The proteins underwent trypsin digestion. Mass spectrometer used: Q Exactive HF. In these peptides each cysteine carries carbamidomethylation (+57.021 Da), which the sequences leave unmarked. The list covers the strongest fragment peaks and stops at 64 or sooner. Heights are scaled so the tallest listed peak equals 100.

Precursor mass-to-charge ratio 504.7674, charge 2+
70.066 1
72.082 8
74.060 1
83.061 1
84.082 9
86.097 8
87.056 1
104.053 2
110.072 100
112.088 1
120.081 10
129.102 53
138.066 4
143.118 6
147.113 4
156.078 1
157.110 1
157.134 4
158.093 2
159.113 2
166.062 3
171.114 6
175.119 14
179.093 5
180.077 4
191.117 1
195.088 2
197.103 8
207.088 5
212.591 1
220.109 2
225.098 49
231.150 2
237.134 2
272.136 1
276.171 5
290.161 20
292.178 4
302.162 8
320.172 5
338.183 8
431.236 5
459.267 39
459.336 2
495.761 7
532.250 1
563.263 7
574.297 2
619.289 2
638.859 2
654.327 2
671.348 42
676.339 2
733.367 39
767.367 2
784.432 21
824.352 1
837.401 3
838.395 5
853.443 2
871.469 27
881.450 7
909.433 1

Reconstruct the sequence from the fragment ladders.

The precursor ion (m/z 504.7674, charge 2+) has a neutral mass of 1007.520 Da.

y ladder, read from the C-terminal end, beginning with water plus a proton (19.018):
y1 175.119: +156.101 = R
y 459.267: +284.148 = a gap that fits Q + R (order open)
y 574.297: +115.030 = D
y 671.348: +97.051 = P
y 784.432: +113.084 = L/I
y 871.469: +87.037 = S
Mass difference, last y ion to MH+: 137.06 = H

Stepping through the b ions from the N-terminus, beginning from a proton (1.007):
b2 225.098: +224.091 = a gap that fits H + S (order open)
b3 338.183: +113.085 = L/I

These steps get as far as HSLPD<gap 284.148>R, leaving the gaps open. Read L as L or I.

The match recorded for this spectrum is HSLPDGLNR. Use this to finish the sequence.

GLN weighs 284.148, for the gap of 284.148.
Whole peptide: calculated 1007.515 Da, measured 1007.520.

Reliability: confident
Annotation:
  70.066 Imm-P
  86.097 Imm-L/I
  87.056 Imm-N
  110.072 Imm-H
  112.088 Imm-R-17
  143.118 int(GL-28)
  157.110 y(1)-18
  158.093 y(1)-17
  171.114 int(GL)
  175.119 y(1)
  197.103 a(2)
  207.088 b(2)-18
  225.098 b(2)
  272.136 y(2)-17
  320.172 b(3)-18
  338.183 b(3)
  459.267 y(4)
  495.761 precursor-18^2+
  532.250 b(5)-18
  574.297 y(5)
  654.327 y(6)-17
  671.348 y(6)
  784.432 y(7)
  871.469 y(8)